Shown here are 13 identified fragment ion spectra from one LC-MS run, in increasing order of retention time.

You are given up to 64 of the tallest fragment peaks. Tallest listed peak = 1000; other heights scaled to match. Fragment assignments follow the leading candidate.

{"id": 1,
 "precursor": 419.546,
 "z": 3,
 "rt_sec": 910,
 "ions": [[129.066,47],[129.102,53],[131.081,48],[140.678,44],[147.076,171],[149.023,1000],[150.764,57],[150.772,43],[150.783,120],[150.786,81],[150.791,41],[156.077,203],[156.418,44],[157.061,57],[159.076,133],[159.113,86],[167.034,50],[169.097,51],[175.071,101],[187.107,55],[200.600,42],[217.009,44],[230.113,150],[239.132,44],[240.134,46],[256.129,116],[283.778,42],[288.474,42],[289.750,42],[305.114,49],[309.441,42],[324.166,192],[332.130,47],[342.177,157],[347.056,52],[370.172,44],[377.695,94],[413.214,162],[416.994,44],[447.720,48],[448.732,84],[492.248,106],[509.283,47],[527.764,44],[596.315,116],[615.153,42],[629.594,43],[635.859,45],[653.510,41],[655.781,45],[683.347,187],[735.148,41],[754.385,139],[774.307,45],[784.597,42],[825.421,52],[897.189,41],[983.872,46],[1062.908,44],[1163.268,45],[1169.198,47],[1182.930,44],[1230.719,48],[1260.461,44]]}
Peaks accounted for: y1 at 156.08; y3 at 324.17; y5 at 509.28; y6 at 596.32; y7 at 683.35; y7++ at 342.18; y8 at 754.39; y8++ at 377.70; y9 at 825.42; y9++ at 413.21; y10++ at 448.73; y11++ at 492.25; b2 at 175.07; b2-H2O at 157.06; b3-H2O at 256.13; a2 at 147.08; SAA internal at 230.11
Ranked matches:
#1 SSVSAAASSGKPAH 0.99

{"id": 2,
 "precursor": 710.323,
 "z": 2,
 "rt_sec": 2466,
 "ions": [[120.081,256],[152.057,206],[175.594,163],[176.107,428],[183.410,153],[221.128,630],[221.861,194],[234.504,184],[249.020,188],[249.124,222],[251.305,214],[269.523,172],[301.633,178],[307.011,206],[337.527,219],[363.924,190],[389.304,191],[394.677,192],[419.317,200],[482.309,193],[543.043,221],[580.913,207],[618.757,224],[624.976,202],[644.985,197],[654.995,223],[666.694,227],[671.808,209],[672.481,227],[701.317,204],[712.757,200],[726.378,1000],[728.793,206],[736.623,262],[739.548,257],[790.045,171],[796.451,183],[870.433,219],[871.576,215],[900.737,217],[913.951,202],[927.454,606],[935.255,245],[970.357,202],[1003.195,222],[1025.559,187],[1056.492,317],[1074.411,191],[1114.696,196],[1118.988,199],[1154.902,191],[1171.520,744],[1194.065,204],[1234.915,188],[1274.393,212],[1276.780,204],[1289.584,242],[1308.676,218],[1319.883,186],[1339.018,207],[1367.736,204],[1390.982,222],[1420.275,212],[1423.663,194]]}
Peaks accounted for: y6 at 726.38; y8 at 870.43; y9 at 927.45; y10 at 1056.49; y11 at 1171.52; b2 at 249.12; a2 at 221.13; precursor-H2O++ at 701.32; immonium F at 120.08
Ranked matches:
#1 FTDEGGSPEEPVR 0.90

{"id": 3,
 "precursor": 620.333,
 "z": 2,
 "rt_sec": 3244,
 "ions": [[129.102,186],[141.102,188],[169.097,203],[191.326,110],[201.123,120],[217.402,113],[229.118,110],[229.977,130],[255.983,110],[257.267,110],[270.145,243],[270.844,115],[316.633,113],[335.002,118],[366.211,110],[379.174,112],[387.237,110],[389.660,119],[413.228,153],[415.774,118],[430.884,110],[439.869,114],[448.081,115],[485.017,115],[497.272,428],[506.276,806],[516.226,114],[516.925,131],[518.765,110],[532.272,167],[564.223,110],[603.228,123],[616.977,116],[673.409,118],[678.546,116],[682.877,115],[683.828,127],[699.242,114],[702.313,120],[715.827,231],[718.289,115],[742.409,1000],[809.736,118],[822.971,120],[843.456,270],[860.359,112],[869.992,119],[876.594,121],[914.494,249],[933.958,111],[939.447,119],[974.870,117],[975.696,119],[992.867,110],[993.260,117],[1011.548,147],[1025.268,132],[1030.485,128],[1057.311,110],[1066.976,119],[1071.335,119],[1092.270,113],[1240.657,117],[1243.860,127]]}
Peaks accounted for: y5 at 532.27; y7 at 742.41; y8 at 843.46; y9 at 914.49; y10 at 1011.55; y10++ at 506.28; b2 at 229.12; y1-H2O at 129.10; y8-H2O++ at 413.23; y10-H2O++ at 497.27; a2 at 201.12; PAT internal at 270.15
Ranked matches:
#1 LDPATPLGQEAK 0.90

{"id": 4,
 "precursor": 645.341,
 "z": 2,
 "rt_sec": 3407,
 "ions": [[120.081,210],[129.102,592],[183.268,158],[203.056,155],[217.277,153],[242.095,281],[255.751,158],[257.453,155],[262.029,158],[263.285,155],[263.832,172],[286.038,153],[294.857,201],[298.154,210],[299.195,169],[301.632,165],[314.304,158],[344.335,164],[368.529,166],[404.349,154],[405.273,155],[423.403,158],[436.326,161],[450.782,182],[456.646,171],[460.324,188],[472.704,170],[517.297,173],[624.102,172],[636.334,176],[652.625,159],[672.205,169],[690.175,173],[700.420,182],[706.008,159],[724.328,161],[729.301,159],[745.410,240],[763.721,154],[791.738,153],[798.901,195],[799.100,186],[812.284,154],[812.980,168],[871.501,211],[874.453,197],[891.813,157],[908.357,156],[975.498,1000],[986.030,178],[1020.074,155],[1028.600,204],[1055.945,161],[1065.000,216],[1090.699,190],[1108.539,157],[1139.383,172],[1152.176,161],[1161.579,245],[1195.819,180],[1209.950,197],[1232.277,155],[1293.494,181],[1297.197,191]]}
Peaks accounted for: y4 at 517.30; y6 at 745.41; y7 at 874.45; y8 at 975.50; y9 at 1161.58; y1-H2O at 129.10; b2-NH3 at 298.15; precursor-H2O++ at 636.33
Ranked matches:
#1 KWTEVEQLEK 0.99

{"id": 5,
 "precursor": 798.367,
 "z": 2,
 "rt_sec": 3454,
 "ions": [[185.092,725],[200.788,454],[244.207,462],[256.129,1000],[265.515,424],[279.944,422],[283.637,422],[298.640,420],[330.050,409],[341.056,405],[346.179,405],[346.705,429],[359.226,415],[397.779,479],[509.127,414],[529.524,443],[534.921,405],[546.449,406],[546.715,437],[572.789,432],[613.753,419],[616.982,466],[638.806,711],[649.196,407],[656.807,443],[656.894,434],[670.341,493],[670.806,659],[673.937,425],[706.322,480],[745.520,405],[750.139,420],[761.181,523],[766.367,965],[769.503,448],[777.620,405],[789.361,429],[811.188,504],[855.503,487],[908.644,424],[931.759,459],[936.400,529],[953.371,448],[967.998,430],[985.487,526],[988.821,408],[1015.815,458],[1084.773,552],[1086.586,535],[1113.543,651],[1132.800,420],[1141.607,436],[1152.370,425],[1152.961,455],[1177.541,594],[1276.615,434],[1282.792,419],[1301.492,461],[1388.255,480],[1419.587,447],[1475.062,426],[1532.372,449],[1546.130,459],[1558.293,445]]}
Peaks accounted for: y7 at 936.40; y10 at 1177.54; y11++ at 670.81; y12++ at 706.32; b2 at 185.09; b3 at 256.13; y5-CH4SO at 670.34; y8-CH4SO at 985.49; y10-CH4SO at 1113.54; y11-CH4SO++ at 638.81; precursor-CH4SO++ at 766.37; precursor-H2O++ at 789.36
Ranked matches:
#1 SPAYGALSDHQFM[+15.9949]R 0.90

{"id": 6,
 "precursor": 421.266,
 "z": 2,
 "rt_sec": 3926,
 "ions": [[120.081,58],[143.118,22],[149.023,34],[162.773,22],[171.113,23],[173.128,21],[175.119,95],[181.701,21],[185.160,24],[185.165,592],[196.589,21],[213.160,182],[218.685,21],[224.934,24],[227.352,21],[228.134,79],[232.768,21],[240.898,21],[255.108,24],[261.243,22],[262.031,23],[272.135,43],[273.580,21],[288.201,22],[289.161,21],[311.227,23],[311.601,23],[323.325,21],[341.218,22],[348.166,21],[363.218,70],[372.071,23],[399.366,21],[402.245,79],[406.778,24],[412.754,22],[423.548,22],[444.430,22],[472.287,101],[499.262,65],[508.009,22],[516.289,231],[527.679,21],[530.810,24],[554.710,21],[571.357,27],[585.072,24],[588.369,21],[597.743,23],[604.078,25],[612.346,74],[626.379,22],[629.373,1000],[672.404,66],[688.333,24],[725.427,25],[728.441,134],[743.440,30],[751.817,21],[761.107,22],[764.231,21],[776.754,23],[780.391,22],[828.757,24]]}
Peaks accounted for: y1 at 175.12; y2 at 289.16; y3 at 402.25; y4 at 516.29; y5 at 629.37; y6 at 728.44; b2 at 213.16; y2-NH3 at 272.14; y4-NH3 at 499.26; y5-NH3 at 612.35; a2 at 185.17; precursor-NH3++ at 412.75; LN internal at 228.13; LNL internal at 341.22
Ranked matches:
#1 LVLNLNR 0.99

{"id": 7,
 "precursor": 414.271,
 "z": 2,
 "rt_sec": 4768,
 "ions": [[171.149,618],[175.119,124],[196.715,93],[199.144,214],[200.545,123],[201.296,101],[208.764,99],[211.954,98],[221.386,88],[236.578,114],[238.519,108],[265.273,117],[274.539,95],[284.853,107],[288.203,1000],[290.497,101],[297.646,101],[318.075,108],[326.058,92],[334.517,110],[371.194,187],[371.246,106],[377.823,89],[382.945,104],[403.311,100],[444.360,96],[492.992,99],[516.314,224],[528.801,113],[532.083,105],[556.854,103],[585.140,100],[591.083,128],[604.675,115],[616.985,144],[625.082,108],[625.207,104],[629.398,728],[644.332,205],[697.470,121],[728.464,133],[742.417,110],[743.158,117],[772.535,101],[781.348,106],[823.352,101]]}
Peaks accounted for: y1 at 175.12; y2 at 288.20; y4 at 516.31; y5 at 629.40; y6 at 728.46; b2 at 199.14; a2 at 171.15
Ranked matches:
#1 VVILDIR 0.99

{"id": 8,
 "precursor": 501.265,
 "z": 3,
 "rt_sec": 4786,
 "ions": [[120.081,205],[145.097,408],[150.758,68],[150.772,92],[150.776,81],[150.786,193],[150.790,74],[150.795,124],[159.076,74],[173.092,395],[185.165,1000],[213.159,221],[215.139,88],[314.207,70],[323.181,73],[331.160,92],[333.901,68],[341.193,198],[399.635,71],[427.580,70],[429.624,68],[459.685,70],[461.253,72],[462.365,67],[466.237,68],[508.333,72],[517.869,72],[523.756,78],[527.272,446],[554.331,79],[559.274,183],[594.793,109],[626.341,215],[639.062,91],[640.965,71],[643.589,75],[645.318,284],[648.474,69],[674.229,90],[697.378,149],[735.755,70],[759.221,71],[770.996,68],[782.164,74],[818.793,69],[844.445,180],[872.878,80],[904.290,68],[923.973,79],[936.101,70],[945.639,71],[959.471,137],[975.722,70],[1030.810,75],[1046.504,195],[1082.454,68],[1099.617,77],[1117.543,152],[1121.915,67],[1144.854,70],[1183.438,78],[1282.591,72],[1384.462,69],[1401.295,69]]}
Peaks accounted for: y3 at 341.19; y4 at 527.27; y5 at 626.34; y6 at 697.38; y7 at 844.45; y8 at 959.47; y9 at 1046.50; y9++ at 523.76; y10 at 1117.54; y10++ at 559.27; y11++ at 594.79; y12++ at 645.32; b2 at 213.16; b3 at 314.21; y3-H2O at 323.18; a2 at 185.17; TA-CO internal at 145.10; AS internal at 159.08; TA internal at 173.09; IT internal at 215.14; TAAS internal at 331.16; immonium F at 120.08
Ranked matches:
#1 VITAASDFAVWHGK 0.99

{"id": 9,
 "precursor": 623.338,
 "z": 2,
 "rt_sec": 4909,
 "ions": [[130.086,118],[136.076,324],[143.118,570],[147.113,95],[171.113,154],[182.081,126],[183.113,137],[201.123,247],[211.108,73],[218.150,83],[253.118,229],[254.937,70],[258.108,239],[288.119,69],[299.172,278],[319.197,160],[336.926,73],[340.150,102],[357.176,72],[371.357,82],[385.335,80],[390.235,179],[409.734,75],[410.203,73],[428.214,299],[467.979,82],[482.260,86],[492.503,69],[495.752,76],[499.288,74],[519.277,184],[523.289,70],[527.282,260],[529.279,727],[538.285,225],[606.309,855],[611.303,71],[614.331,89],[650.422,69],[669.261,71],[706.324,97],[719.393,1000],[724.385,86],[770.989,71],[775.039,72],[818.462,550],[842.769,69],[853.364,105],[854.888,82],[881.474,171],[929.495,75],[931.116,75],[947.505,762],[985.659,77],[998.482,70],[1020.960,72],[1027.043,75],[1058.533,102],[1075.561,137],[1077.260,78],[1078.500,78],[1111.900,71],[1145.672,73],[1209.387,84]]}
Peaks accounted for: y1 at 147.11; y2 at 218.15; y3 at 319.20; y4 at 390.24; y5 at 519.28; y6 at 606.31; y7 at 719.39; y8 at 818.46; y8++ at 409.73; y9 at 947.51; y10 at 1075.56; y10++ at 538.29; b2 at 171.11; b3 at 299.17; b4 at 428.21; b5 at 527.28; y1-NH3 at 130.09; y2-NH3 at 201.12; y9-H2O at 929.50; y10-NH3 at 1058.53; y10-H2O++ at 529.28; b4-H2O at 410.20; a2 at 143.12; a5 at 499.29; precursor-H2O++ at 614.33; QE internal at 258.11; SEA internal at 288.12; QEV internal at 357.18
Ranked matches:
#1 GLQEVLSEATAK 0.99

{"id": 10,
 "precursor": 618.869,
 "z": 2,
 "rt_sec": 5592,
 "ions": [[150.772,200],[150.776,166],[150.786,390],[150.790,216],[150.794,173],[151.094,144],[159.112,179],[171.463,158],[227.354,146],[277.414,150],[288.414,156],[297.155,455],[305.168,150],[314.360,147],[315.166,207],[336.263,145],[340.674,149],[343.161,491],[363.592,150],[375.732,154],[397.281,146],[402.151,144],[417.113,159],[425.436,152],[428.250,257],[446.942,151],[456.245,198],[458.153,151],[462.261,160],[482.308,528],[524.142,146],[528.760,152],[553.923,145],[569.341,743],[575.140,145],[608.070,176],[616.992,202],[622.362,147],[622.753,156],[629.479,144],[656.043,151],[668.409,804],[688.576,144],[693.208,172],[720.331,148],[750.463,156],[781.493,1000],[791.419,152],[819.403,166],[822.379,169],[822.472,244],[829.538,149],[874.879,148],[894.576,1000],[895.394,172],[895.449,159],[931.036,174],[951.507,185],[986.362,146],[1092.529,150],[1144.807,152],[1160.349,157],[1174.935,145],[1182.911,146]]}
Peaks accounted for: y4 at 482.31; y7 at 781.49; y8 at 894.58; b4 at 343.16; b5 at 456.25; a4 at 315.17; a5 at 428.25; GIIL internal at 397.28
Ranked matches:
#1 GDGIILVSPPLR 0.90

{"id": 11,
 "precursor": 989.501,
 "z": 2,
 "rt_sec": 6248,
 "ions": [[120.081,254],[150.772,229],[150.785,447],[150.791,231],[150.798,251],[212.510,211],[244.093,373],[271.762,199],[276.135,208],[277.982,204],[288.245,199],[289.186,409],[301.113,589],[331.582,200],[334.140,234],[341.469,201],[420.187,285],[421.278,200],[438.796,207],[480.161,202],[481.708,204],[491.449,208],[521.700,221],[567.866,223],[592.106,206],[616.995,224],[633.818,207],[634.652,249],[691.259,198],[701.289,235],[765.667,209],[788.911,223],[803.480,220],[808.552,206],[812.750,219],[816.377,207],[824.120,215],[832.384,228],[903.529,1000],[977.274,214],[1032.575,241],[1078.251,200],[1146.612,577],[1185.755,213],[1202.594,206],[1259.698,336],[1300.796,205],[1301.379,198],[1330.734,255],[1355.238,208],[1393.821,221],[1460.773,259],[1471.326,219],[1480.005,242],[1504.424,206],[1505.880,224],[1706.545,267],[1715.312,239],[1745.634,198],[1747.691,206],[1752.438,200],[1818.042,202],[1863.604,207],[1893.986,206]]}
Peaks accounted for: y3 at 289.19; y9 at 903.53; y10 at 1032.58; y11 at 1146.61; y12 at 1259.70; y13 at 1330.73; b2 at 244.09; b3 at 301.11; b8 at 832.38; b7-H2O at 701.29; GFA internal at 276.14; immonium F at 120.08
Ranked matches:
#1 DQGFAEAINEPGLTFVAAK 0.90

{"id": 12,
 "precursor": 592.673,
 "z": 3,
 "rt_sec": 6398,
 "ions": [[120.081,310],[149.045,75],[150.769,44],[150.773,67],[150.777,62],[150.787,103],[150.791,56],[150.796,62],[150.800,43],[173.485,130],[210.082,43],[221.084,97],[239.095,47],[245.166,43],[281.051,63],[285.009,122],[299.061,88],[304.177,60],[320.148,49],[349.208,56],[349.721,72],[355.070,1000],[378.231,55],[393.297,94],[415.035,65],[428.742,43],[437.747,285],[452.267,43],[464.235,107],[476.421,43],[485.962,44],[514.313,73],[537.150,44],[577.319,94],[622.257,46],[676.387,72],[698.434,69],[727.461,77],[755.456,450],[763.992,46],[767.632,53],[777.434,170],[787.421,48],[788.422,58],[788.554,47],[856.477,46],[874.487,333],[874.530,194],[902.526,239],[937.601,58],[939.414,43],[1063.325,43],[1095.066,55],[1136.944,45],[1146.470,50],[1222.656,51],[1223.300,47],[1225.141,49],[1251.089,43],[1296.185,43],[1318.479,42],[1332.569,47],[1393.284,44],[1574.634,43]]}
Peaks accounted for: y3 at 349.21; y4 at 464.24; y5 at 577.32; y6 at 676.39; y7 at 777.43; y8 at 874.49; y8++ at 437.75; b2 at 304.18; b4 at 514.31; b6 at 698.43; b6++ at 349.72; b7 at 755.46; b7++ at 378.23; b8 at 902.53; y8-H2O at 856.48; y8-H2O++ at 428.74; a7 at 727.46; a8 at 874.53; immonium F at 120.08
Ranked matches:
#1 FRPLIAGFPTVIDTTK 0.99

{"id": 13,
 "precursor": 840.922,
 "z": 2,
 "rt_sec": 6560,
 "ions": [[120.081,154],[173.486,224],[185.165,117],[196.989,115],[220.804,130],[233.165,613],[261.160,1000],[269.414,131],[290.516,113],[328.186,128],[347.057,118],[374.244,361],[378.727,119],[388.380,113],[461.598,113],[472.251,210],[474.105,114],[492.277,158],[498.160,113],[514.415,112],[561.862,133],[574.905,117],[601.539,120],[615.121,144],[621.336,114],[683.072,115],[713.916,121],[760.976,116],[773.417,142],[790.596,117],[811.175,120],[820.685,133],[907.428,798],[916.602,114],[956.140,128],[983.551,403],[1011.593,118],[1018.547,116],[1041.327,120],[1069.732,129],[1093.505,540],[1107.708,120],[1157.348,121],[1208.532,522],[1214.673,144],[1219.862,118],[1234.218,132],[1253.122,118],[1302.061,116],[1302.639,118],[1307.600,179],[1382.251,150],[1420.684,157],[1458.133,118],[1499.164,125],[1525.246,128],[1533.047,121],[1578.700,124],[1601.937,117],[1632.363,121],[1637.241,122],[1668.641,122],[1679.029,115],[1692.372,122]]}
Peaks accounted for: y4 at 472.25; y8 at 907.43; y9 at 1093.51; y10 at 1208.53; y11 at 1307.60; y12 at 1420.68; b2 at 261.16; b3 at 374.24; a2 at 233.17; LVD internal at 328.19; immonium F at 120.08
Ranked matches:
#1 LFLVDWGYNTPAER 0.90

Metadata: The sample comes from Chlamydomonas reinhardtii. Conditions of this sample: material: soluble secretome of mating gametes; extract: SDS-PAGE gel slice, tryptic digest. Protease: trypsin. Instrument: Orbitrap Fusion.